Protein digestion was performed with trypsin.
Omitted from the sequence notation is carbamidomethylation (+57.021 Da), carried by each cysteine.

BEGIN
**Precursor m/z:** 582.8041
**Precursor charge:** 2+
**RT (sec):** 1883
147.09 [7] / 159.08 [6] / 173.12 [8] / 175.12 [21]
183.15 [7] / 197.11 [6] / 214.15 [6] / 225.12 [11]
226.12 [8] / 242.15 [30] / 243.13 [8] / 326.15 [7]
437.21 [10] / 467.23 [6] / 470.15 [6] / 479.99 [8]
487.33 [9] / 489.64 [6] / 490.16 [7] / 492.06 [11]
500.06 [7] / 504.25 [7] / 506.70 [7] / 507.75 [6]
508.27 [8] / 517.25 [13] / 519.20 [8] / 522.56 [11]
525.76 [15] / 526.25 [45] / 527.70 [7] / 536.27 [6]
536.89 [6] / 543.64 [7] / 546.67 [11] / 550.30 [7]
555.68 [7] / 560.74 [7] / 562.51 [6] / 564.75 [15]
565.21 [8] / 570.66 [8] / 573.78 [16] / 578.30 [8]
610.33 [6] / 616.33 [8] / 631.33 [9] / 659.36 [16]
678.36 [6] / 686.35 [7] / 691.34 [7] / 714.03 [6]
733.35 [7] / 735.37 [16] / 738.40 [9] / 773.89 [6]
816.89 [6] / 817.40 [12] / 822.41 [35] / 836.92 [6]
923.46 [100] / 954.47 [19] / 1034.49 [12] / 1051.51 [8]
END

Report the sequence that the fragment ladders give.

The neutral mass of the precursor (m/z 582.8041, 2+) is 1163.594 Da.

The y ions, taken from the C-terminus, build up from water plus a proton (19.018):
y(n) 437.21: +418.19 = residues not identified by this step
y(n) 550.30: +113.09 = L/I
y(n) 678.36: +128.06 = Q
y(n) 735.37: +57.01 = G
y(n) 822.41: +87.04 = S
y(n) 923.46: +101.05 = T
y(n) 1051.51: +128.05 = Q
Step from the final y ion to the whole peptide (MH+): 113.09 = L/I

Combined: LQTSGQL<418.19>. These steps give only the mass of each gap. L is written for L/I.

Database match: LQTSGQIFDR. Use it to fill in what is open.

418.19 Da is FDR, whose residues add up to 418.196.
Peptide mass: 1163.593 Da (calculated).

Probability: 0.99
Ion assignments: 225.12 is b2-NH3, 242.15 is b2, 437.21 is y3, 517.25 is y9-H2O++, 550.30 is y4, 678.36 is y5, 735.37 is y6, 822.41 is y7, 923.46 is y8, 1034.49 is y9-NH3, 1051.51 is y9